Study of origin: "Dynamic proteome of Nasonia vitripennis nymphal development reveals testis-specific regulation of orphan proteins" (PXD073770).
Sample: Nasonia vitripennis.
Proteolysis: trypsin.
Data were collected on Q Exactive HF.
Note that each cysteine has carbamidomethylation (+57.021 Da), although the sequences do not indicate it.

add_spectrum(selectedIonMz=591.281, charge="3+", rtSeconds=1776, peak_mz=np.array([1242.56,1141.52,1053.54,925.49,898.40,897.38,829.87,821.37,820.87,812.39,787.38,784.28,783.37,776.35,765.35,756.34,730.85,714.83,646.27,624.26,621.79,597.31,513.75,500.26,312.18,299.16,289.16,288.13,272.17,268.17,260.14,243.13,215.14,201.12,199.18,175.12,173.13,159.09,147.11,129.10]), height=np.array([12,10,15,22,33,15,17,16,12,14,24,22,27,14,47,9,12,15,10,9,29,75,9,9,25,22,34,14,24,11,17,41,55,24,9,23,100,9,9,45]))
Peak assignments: 175.12 (y1 +R), 272.17 (y2 +P), 500.26 (y4 +NN), 597.31 (y5 +P), 299.16 (y5^2), 783.37 (y7 +GE), 898.40 (y8 +D), 513.75 (y9^2 +K), 1141.52 (y10 +D), 1242.56 (y11 +T), 621.79 (y11^2), 714.83 (y12^2 +W), 765.35 (y13^2 +T), 829.87 (y14^2 +E), 243.13 (b2 +IE), 756.34 (y13-18^2), 820.87 (y14-18^2), 215.14 (a2), 260.14 (TW-28 internal), 288.13 (TW internal), 159.09 (imm. W), 821.37 (y14-18^2 M+1)
ID: IETWTDKDGEPNNPR (99%)
Modified residues: none | Elemental formula: C75H114N22O28 | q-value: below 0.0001 | Precursor neutral mass: 1770.821 Da